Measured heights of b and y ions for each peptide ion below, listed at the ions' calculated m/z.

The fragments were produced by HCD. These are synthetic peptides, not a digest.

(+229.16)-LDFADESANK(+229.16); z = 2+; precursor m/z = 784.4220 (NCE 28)
343.254 39 b_1
376.276 26 y_1
458.281 100 b_2
490.319 17 y_2
561.356 11 y_3
605.350 17 b_3
648.388 29 y_4
676.387 16 b_4
777.430 58 y_5
791.414 62 b_5
892.457 15 y_6
920.456 14 b_6
963.494 12 y_7
1007.488 6 b_7
1078.525 4 b_8
1110.563 25 y_8
1192.568 4 b_9
1225.590 15 y_9

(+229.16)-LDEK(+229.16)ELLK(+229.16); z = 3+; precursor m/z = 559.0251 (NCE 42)
343.254 40 b_1
376.276 99 y_1
458.281 100 b_2
472.794 12 b_4^2+
489.360 50 y_2
537.316 57 b_5^2+
544.876 23 y_5^2+
587.324 25 b_3
593.858 36 b_6^2+
602.444 36 y_3
609.397 51 y_6^2+
650.400 15 b_7^2+
666.911 23 y_7^2+
731.486 20 y_4
1073.624 4 b_5
1186.708 2 b_6

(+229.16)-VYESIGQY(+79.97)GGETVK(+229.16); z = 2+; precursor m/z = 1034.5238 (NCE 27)
329.239 61 b_1
376.276 100 y_1
475.344 18 y_2
492.302 28 b_2
576.392 26 y_3
621.345 64 b_3
708.377 41 b_4
819.477 26 y_6
821.461 63 b_5
878.482 12 b_6
1006.541 19 b_7
1062.507 12 y_7
1247.587 59 y_9
1249.570 17 b_8
1360.671 14 y_10
1447.703 23 y_11
1492.656 9 b_11
1739.809 10 y_13

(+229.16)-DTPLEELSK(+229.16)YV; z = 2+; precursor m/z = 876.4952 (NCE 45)
345.197 100 b_1
446.245 36 b_2
543.298 3 b_3
638.407 8 y_3
656.382 11 b_4
725.440 10 y_4
736.424 1 b_9^2+
785.424 17 b_5
817.956 1 b_10^2+
838.524 5 y_5
914.467 14 b_6
967.566 3 y_6
1027.551 5 b_7
1096.609 4 y_7
1114.583 3 b_8
1306.746 2 y_9

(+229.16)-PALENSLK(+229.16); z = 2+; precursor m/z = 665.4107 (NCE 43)
327.223 10 b_1
376.276 67 y_1
398.260 100 b_2
489.360 21 y_2
511.344 47 b_3
576.392 22 y_3
640.387 37 b_4
690.435 23 y_4
754.430 21 b_5
819.477 12 y_5
841.462 16 b_6
932.561 7 y_6
954.546 4 b_7
1003.599 4 y_7

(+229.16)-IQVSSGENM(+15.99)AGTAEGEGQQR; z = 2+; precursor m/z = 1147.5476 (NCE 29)
175.119 28 y_1
303.178 9 y_2
343.254 95 b_1
431.236 6 y_3
471.313 100 b_2
488.258 78 y_4
570.381 87 b_3
617.300 7 y_5
657.413 47 b_4
674.322 92 y_6
744.445 30 b_5
801.467 14 b_6
803.364 21 y_7
874.401 34 y_8
930.509 48 b_7
975.449 13 y_9
976.424 6 y_19^2+
1032.470 42 y_10
1044.552 31 b_8
1103.508 34 y_11
1191.588 11 b_9
1250.543 8 y_12
1262.625 19 b_10
1319.646 8 b_11
1364.586 19 y_13
1420.694 11 b_12
1491.731 11 b_13
1493.629 5 y_14
1550.650 15 y_15
1620.774 25 b_14
1637.682 15 y_16
1724.714 33 y_17
1806.838 18 b_16
1823.782 15 y_18
1951.841 17 y_19

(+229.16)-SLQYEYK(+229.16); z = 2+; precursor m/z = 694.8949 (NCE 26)
317.202 47 b_1
376.276 51 y_1
430.286 55 b_2
539.339 100 y_2
558.345 76 b_3
668.382 44 y_3
721.408 40 b_4
831.445 71 y_4
850.451 85 b_5
959.504 59 y_5
1013.514 30 b_6
1072.588 39 y_6

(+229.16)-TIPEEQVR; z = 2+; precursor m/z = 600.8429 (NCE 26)
175.119 59 y_1
274.187 5 y_2
331.218 41 b_1
379.196 3 y_6^2+
402.246 39 y_3
444.302 98 b_2
531.289 63 y_4
670.397 70 b_4
757.384 100 y_6
799.440 45 b_5
870.468 32 y_7
927.498 36 b_6
1026.567 33 b_7

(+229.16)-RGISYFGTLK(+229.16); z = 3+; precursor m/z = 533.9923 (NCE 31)
193.639 4 b_1^2+
222.150 3 b_2^2+
245.184 7 y_2^2+
278.692 2 b_3^2+
295.707 4 y_3^2+
322.208 16 b_4^2+
324.218 1 y_4^2+
376.276 87 y_1
386.271 3 b_1
397.752 2 y_5^2+
403.740 33 b_5^2+
477.274 60 b_6^2+
489.360 65 y_2
505.785 40 b_7^2+
556.309 42 b_8^2+
590.407 32 y_3
612.851 18 b_9^2+
643.409 7 b_4
647.429 100 y_4
794.497 27 y_5
806.472 27 b_5
953.541 11 b_6
957.561 5 y_6
1010.562 11 b_7
1044.593 2 y_7
1111.610 7 b_8
1157.677 2 y_8
1214.698 2 y_9
1224.694 3 b_9